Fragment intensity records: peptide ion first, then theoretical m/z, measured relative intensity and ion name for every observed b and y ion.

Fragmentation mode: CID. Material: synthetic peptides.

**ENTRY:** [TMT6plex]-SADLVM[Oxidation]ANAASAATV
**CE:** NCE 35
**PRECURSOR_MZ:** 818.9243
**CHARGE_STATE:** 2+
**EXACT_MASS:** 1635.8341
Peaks
m/z: 388.239; int: 300; ann: b2
m/z: 448.240; int: 200; ann: y5
m/z: 503.266; int: 200; ann: b3
m/z: 519.277; int: 100; ann: y6
m/z: 590.314; int: 100; ann: y7
m/z: 616.350; int: 300; ann: b4
m/z: 704.357; int: 300; ann: y8
m/z: 715.419; int: 700; ann: b5
m/z: 775.394; int: 500; ann: y9
m/z: 862.454; int: 400; ann: b6
m/z: 922.430; int: 500; ann: y10
m/z: 933.491; int: 500; ann: b7
m/z: 1021.498; int: 100; ann: y11
m/z: 1047.534; int: 400; ann: b8
m/z: 1118.571; int: 600; ann: b9
m/z: 1189.608; int: 999; ann: b10
m/z: 1276.641; int: 400; ann: b11
m/z: 1347.678; int: 400; ann: b12
m/z: 1418.715; int: 100; ann: b13
$$$$

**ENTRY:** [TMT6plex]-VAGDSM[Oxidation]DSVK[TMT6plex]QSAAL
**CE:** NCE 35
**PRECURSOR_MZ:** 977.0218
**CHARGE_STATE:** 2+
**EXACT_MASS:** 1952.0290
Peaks
m/z: 329.239; int: 32; ann: b1
m/z: 400.276; int: 64; ann: b2
m/z: 473.300; int: 16; ann: y7++
m/z: 572.324; int: 226; ann: b4
m/z: 659.356; int: 145; ann: b5
m/z: 732.892; int: 32; ann: b10++
m/z: 796.921; int: 64; ann: b11++
m/z: 840.437; int: 64; ann: b12++
m/z: 846.525; int: 129; ann: y6
m/z: 875.956; int: 145; ann: b13++
m/z: 911.474; int: 210; ann: b14++
m/z: 921.419; int: 129; ann: b7
m/z: 945.593; int: 999; ann: y7
m/z: 1032.625; int: 210; ann: y8
m/z: 1107.519; int: 16; ann: b9
m/z: 1147.652; int: 16; ann: y9
m/z: 1381.719; int: 97; ann: y11
m/z: 1553.768; int: 16; ann: y13
m/z: 1624.805; int: 32; ann: y14
$$$$

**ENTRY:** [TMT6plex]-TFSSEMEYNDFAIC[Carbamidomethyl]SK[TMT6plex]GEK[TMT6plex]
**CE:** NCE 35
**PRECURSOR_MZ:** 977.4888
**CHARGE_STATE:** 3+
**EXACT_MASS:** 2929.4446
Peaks
m/z: 331.218; int: 70; ann: b1
m/z: 376.276; int: 232; ann: y1
m/z: 460.302; int: 58; ann: y4++
m/z: 478.286; int: 93; ann: b2
m/z: 503.818; int: 105; ann: y5++
m/z: 505.318; int: 58; ann: y2
m/z: 562.340; int: 256; ann: y3
m/z: 565.318; int: 116; ann: b3
m/z: 583.834; int: 279; ann: y6++
m/z: 640.376; int: 232; ann: y7++
m/z: 652.350; int: 93; ann: b4
m/z: 675.894; int: 197; ann: y8++
m/z: 749.429; int: 813; ann: y9++
m/z: 781.393; int: 407; ann: b5
m/z: 806.942; int: 151; ann: y10++
m/z: 863.964; int: 105; ann: y11++
m/z: 912.433; int: 279; ann: b6
m/z: 919.598; int: 139; ann: y4
m/z: 945.495; int: 999; ann: y12++
m/z: 1006.630; int: 209; ann: y5
m/z: 1010.017; int: 105; ann: y13++
m/z: 1041.476; int: 558; ann: b7
m/z: 1075.537; int: 383; ann: y14++
m/z: 1140.058; int: 46; ann: y15++
m/z: 1166.660; int: 534; ann: y6
m/z: 1183.574; int: 197; ann: y16++
m/z: 1185.063; int: 174; ann: b16++
m/z: 1204.539; int: 174; ann: b8
m/z: 1213.574; int: 70; ann: b17++
m/z: 1227.090; int: 279; ann: y17++
m/z: 1278.095; int: 407; ann: b18++
m/z: 1279.744; int: 325; ann: y7
m/z: 1300.624; int: 302; ann: y18++
m/z: 1318.582; int: 105; ann: b9
m/z: 1350.781; int: 244; ann: y8
m/z: 1433.609; int: 511; ann: b10
m/z: 1497.850; int: 81; ann: y9
m/z: 1580.678; int: 81; ann: b11
m/z: 1612.877; int: 35; ann: y10
m/z: 1651.715; int: 105; ann: b12
m/z: 1726.920; int: 35; ann: y11
m/z: 1764.799; int: 58; ann: b13
m/z: 1889.983; int: 12; ann: y12
$$$$

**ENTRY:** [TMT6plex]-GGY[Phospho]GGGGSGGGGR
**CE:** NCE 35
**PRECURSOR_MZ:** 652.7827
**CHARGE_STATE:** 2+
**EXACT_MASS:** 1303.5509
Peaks
m/z: 232.140; int: 10; ann: y2
m/z: 287.192; int: 20; ann: b1
m/z: 289.162; int: 20; ann: y3
m/z: 344.213; int: 10; ann: b2
m/z: 346.183; int: 40; ann: y4
m/z: 403.205; int: 40; ann: y5
m/z: 490.237; int: 30; ann: y6
m/z: 547.258; int: 40; ann: y7
m/z: 587.243; int: 40; ann: b3
m/z: 604.280; int: 999; ann: y8
m/z: 644.264; int: 649; ann: b4
m/z: 701.286; int: 30; ann: b5
m/z: 718.323; int: 20; ann: y10
m/z: 758.307; int: 40; ann: b6
m/z: 815.329; int: 50; ann: b7
m/z: 959.382; int: 20; ann: b9
m/z: 961.352; int: 20; ann: y11
m/z: 1016.404; int: 10; ann: b10
m/z: 1018.374; int: 40; ann: y12
m/z: 1073.425; int: 20; ann: b11
m/z: 1130.447; int: 40; ann: b12
$$$$

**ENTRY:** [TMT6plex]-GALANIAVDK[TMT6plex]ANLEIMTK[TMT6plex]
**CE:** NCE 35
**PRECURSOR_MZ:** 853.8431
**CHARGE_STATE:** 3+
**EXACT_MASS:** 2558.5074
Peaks
m/z: 287.192; int: 40; ann: b1
m/z: 358.229; int: 110; ann: b2
m/z: 376.276; int: 140; ann: y1
m/z: 471.313; int: 160; ann: b3
m/z: 477.323; int: 170; ann: y2
m/z: 542.350; int: 130; ann: b4
m/z: 608.364; int: 260; ann: y3
m/z: 656.393; int: 300; ann: b5
m/z: 706.437; int: 180; ann: b10++
m/z: 721.448; int: 290; ann: y4
m/z: 741.956; int: 200; ann: b11++
m/z: 753.460; int: 999; ann: y9++
m/z: 769.477; int: 240; ann: b6
m/z: 798.977; int: 300; ann: b12++
m/z: 810.973; int: 100; ann: y10++
m/z: 840.514; int: 90; ann: b7
m/z: 855.519; int: 60; ann: b13++
m/z: 860.508; int: 120; ann: y11++
m/z: 896.026; int: 200; ann: y12++
m/z: 920.041; int: 480; ann: b14++
m/z: 939.582; int: 140; ann: b8
m/z: 952.568; int: 130; ann: y13++
m/z: 963.575; int: 190; ann: y6
m/z: 976.583; int: 250; ann: b15++
m/z: 1009.590; int: 120; ann: y14++
m/z: 1042.103; int: 130; ann: b16++
m/z: 1045.108; int: 280; ann: y15++
m/z: 1054.609; int: 719; ann: b9
m/z: 1077.618; int: 200; ann: y7
m/z: 1092.627; int: 130; ann: b17++
m/z: 1101.650; int: 120; ann: y16++
m/z: 1137.169; int: 80; ann: y17++
m/z: 1148.655; int: 160; ann: y8
m/z: 1411.867; int: 10; ann: b10
m/z: 1482.904; int: 20; ann: b11
m/z: 1505.913; int: 30; ann: y9
m/z: 1620.939; int: 30; ann: y10
m/z: 1720.008; int: 10; ann: y11
m/z: 1791.045; int: 10; ann: y12
$$$$

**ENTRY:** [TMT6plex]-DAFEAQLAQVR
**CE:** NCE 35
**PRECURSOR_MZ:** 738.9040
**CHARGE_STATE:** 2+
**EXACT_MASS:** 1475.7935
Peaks
m/z: 274.187; int: 40; ann: y2
m/z: 345.197; int: 519; ann: b1
m/z: 402.246; int: 50; ann: y3
m/z: 416.234; int: 320; ann: b2
m/z: 473.283; int: 140; ann: y4
m/z: 563.303; int: 410; ann: b3
m/z: 586.367; int: 150; ann: y5
m/z: 692.345; int: 999; ann: b4
m/z: 714.426; int: 150; ann: y6
m/z: 763.382; int: 280; ann: b5
m/z: 785.463; int: 949; ann: y7
m/z: 891.441; int: 819; ann: b6
m/z: 914.505; int: 420; ann: y8
m/z: 1004.525; int: 400; ann: b7
m/z: 1061.574; int: 450; ann: y9
m/z: 1075.562; int: 360; ann: b8
m/z: 1132.611; int: 709; ann: y10
m/z: 1203.621; int: 210; ann: b9
m/z: 1302.689; int: 160; ann: b10
$$$$